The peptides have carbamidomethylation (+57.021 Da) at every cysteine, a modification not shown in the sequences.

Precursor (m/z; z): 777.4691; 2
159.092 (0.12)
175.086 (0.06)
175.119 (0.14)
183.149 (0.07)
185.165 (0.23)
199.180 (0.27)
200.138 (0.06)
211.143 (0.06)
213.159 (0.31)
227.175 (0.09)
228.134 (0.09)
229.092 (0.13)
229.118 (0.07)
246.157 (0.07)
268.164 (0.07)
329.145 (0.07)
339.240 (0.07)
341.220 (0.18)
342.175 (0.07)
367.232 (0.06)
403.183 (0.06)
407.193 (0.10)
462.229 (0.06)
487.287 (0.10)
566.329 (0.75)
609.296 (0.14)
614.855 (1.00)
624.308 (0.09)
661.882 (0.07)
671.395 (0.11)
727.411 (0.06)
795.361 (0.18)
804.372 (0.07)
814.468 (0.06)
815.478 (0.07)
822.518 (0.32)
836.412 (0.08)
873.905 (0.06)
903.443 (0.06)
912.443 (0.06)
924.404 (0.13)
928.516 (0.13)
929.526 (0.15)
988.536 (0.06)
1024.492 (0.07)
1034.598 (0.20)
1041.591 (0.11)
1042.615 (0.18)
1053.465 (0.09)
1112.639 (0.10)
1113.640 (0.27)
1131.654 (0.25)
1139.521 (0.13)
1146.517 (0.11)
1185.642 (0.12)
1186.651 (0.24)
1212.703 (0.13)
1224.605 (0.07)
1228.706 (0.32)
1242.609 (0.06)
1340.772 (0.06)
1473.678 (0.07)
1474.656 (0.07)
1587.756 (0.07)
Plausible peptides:
#1 LVLPPPDPLNLPLR (0.90)
PTMs: none
Chemical formula: C74H124N18O18
Bond coverage: 6 of 13
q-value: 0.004
Neutral mass: 1552.924 Da
Peak annotations:
mz,ion
175.119,y1
822.518,y7
1034.598,y9
1131.654,y10
566.329,y10++
1228.706,y11
614.855,y11++
671.395,y12++
213.159,b2
1113.640,y10-H2O
185.165,a2
183.149,LP-CO internal
200.138,LN-CO internal
211.143,LP internal
228.134,LN internal
341.220,LNL internal
407.193,PPPD internal
Probable second peptide in the scan: NNLSFIETSALDSTNVEEAFK [z=3] - b2 229.092, b3 342.175, y7 836.412, y9 1024.492, y10 1139.521

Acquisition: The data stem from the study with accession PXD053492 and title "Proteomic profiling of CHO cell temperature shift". The sample material stems from Cricetulus griseus. Conditions of this sample: strain: CHO-K1 (monoclonal antibody producing); material: cells; medium: SFM-II; treatment: temperature shift to 31 °C. Protease used: trypsin. Measured on Orbitrap Eclipse (HCD).